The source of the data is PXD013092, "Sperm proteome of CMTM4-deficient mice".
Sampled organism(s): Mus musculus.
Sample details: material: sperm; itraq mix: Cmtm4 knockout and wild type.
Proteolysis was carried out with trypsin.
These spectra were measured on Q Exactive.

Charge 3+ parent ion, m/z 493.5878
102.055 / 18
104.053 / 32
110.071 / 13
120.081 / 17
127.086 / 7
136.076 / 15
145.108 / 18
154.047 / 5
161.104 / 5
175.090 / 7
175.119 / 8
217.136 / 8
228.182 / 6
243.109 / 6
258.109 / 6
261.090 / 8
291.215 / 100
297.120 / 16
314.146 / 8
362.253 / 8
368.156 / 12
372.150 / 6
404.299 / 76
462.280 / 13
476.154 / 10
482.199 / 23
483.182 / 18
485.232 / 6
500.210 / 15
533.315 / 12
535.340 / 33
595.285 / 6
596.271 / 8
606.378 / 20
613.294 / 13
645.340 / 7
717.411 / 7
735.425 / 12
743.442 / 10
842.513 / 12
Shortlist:
  QNAADIMEAMLK[+144.1021] | almost certain, 99%
Modifications: an iTRAQ 4-plex tag on K12
Monoisotopic mass: 1477.7391 Da
Precursor mass error: +1.7 ppm
Bonds covered: 9 of 11
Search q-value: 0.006
Residues the ladder does not order: Q1-N2, A4-D5
Peak identities: y1 291.215, y2 404.299, y3 535.340, y4 606.378, y5 735.425, b2 243.109, b3 314.146, b5 500.210, b6 613.294, y5-H2O 717.411, b3-NH3 297.120, b4-NH3 368.156, b5-H2O 482.199, b5-NH3 483.182, b6-H2O 595.285, b6-NH3 596.271, int. AAD 258.109, int. ME 261.090, int. NAAD 372.150, immonium E 102.055, immonium M 104.053, tag ion 145.108